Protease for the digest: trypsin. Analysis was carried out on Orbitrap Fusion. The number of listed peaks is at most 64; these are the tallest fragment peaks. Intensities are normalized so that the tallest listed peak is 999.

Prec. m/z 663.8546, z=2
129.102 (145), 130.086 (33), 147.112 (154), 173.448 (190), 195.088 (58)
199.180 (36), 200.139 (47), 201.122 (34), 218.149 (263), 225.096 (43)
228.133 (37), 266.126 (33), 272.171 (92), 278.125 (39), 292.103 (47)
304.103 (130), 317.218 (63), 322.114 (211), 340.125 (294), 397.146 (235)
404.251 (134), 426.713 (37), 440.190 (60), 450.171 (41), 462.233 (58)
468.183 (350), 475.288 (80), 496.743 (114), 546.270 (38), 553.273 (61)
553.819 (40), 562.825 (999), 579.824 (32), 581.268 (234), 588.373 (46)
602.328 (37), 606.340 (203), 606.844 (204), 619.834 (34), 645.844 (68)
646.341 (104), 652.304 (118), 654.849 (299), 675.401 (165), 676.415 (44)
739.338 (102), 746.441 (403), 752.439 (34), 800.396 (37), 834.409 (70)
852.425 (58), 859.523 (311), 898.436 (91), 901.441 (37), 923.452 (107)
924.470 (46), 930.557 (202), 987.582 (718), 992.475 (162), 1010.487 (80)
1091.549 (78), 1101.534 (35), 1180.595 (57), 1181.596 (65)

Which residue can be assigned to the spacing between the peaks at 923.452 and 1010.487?
The spacing comes out at 87.035. That corresponds to serine (S), residue mass 87.032.

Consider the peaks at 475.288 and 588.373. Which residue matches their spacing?
The residue matching the gap of 113.085 is leucine or isoleucine (L/I), residue mass 113.084.

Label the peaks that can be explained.
129.102 y1-H2O, 130.086 y1-NH3, 147.112 y1, 195.088 int HG, 200.139 y2-H2O, 201.122 y2-NH3, 218.149 y2, 225.096 int SH, 266.126 int HGA, 317.218 y3, 322.114 b3-H2O, 340.125 b3, 397.146 b4, 404.251 y4, 426.713 b9++, 440.190 a5, 450.171 b5-H2O, 462.233 b10++, 468.183 b5, 475.288 y5, 496.743 b11-H2O++, 553.273 a6, 553.819 y12-H2O++, 562.825 y12++, 581.268 b6, 588.373 y6, 606.340 y13++, 606.844 y13++ isotope, 652.304 b7, 654.849 parent-H2O++, 675.401 y7, 739.338 b8, 746.441 y8, 834.409 b9-H2O, 852.425 b9, 859.523 y9, 923.452 b10, 930.557 y10, 987.582 y11, 992.475 b11-H2O, 1010.487 b11, 1091.549 b12-H2O, 1180.595 b13, 1181.596 b13 isotope

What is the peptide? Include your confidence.
DSHGAIASLASVAK (99%)

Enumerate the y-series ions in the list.
y1, y2, y3, y4, y5, y6, y7, y8, y9, y10, y11, y12 and y13.

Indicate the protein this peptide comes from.
Formate acetyltransferase (pflB, A0AA41K558, Enterocloster citroniae), residues 628 to 641; the same sequence is also encoded elsewhere (other genes: 2).